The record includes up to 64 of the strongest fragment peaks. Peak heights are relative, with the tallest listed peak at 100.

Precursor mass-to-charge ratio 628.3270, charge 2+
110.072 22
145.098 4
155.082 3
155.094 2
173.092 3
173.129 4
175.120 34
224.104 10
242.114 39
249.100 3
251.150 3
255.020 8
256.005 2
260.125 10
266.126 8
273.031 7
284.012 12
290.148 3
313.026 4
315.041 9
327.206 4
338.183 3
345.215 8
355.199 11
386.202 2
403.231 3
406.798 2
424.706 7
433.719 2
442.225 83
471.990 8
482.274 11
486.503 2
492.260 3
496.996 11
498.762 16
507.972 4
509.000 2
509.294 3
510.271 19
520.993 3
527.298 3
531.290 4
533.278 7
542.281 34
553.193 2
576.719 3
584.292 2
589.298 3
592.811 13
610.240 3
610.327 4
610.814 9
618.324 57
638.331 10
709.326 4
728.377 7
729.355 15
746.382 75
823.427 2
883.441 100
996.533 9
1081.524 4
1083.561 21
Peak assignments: 175.120 (y1 +R), 290.148 (y2 +D), 403.231 (y3 +L), 531.290 (y4 +Q), 618.324 (y5 +S), 746.382 (y6 +Q), 883.441 (y7 +H), 442.225 (y7^2), 996.533 (y8 +I), 498.762 (y8^2), 1083.561 (y9 +S), 542.281 (y9^2), 592.811 (y10^2 +T), 173.092 (b2 +AT), 260.125 (b3 +S), 510.271 (b5 +IH), 638.331 (b6 +Q), 1081.524 (b10), 386.202 (y3-NH3), 728.377 (y6-H2O), 729.355 (y6-NH3), 533.278 (y9-H2O^2), 584.292 (y10-NH3^2), 155.082 (b2-H2O), 242.114 (b3-H2O), 355.199 (b4-H2O), 492.260 (b5-H2O), 145.098 (a2), 482.274 (a5), 251.150 (IH internal), 266.126 (HQ internal), 338.183 (SIH internal), 110.072 (imm. H)
Call: ATSIHQSQLDR (very high, 99%)
Chemical formula: C51H86N18O19
Theoretical neutral mass: 1254.6317 Da
Bond coverage: 10 of 10
Source protein: TNF receptor-associated factor 1 (TRAF1, Q13077)
Measured neutral mass: 1254.639 Da

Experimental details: The sample is from Homo sapiens. Method used for fragmentation: HCD.